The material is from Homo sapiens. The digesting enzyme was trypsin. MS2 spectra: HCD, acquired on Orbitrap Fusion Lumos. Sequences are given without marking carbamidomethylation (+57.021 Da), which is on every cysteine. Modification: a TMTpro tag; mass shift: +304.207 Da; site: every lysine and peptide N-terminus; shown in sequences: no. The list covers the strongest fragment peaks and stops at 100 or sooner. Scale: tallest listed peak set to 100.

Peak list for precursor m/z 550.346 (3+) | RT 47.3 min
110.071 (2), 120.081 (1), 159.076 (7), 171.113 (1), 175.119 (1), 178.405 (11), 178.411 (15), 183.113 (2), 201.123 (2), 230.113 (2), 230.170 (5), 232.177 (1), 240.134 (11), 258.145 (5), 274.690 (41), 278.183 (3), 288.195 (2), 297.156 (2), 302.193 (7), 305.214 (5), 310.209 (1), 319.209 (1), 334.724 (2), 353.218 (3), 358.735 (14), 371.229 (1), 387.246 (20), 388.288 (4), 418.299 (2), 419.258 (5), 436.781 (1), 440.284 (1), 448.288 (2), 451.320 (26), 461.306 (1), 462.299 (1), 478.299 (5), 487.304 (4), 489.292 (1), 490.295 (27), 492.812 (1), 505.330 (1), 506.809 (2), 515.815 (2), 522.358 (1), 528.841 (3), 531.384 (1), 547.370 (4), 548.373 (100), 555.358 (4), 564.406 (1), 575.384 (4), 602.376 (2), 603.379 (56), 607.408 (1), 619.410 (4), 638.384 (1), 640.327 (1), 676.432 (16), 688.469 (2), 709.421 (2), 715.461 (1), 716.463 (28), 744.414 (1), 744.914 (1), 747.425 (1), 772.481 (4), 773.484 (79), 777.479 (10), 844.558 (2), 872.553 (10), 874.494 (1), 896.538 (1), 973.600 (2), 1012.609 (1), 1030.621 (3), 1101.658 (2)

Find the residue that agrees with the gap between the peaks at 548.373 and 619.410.
Here the gap is 71.037, a match for alanine (A) with its residue mass of 71.037.

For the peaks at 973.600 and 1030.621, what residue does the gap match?
A residue mass of 57.021, that of glycine (G), matches the observed gap of 57.021.

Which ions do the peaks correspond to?
159.076 TG internal, 171.113 LG internal, 183.113 VT-H2O internal, 201.123 VT internal, 230.113 TGA internal, 240.134 GVT-H2O internal, 258.145 GVT internal, 274.690 y2++, 305.214 intact tag, 310.209 y3++, 371.229 LGVT internal, 419.258 b1+, 451.320 y1+, 462.299 a2+, 490.295 b2+, 548.373 y2+, 575.384 a3+, 603.379 b3+, 619.410 y3+, 676.432 y4+, 688.469 a4+, 716.463 b4+, 773.484 b5+, 777.479 y5+, 844.558 a6+, 872.553 b6+, 973.600 b7+, 1012.609 b8-H2O+, 1030.621 b8+, 1101.658 b9+

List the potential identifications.
NALLGVTGAPK
Est. probability: 0.99
Alternatives: n/a

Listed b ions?
b1, b2, b3, b4, b5, b6, b7, b8 and b9.